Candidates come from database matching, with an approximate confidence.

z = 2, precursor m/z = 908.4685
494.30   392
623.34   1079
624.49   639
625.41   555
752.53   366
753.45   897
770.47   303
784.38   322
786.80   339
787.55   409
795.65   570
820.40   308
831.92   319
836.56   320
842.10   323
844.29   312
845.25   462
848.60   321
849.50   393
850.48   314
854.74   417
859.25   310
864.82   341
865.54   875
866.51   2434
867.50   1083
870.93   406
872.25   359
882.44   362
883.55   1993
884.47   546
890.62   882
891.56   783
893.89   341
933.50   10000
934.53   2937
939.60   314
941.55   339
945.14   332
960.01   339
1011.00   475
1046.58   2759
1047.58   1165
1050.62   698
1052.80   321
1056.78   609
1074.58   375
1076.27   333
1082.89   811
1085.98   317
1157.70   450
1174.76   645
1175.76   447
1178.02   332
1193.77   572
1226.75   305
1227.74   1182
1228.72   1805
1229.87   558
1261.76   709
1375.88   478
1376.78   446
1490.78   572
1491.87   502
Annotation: y4 at 494.30, y5 +E at 623.34, y7 +NV at 836.56, y8 +P at 933.50, y9 +L at 1046.58, y10 +Q at 1174.76, y11 +S at 1261.76, y12 +N at 1375.88, y13 +D at 1490.78, b7 at 770.47, b8 +L at 883.55, b11 +PNV at 1193.77, y10-NH3 at 1157.70, b7-H2O at 752.53, b7-NH3 at 753.45, b8-H2O at 865.54, b8-NH3 at 866.51, b8-NH3 13C at 867.50, b8 13C at 884.47, y8 13C at 934.53, y9 13C at 1047.58, y12 13C at 1376.78, y13 13C at 1491.87
Assignment: LLVDNSQLPNVEEFAK
Confidence in the match: 90%
Mods: none
Mass error: -10.4 ppm
Matched intensity: 62%
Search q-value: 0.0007
Source protein: Uncharacterized protein (MHP7448_0373, Q4A7Z5)
Organism: Mesomycoplasma hyopneumoniae
Precursor neutral mass: 1814.922 Da

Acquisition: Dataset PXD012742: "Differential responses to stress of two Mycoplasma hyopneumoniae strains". Organisms in this study: Mesomycoplasma hyopneumoniae J and Mesomycoplasma hyopneumoniae 7448. Recorded for this sample: strain: 7448; treatment: control (no stress). Proteins were subjected to digestion with trypsin. These are CID spectra acquired on LTQ Orbitrap Elite. The fragment scans are low resolution (about ±0.5 m/z).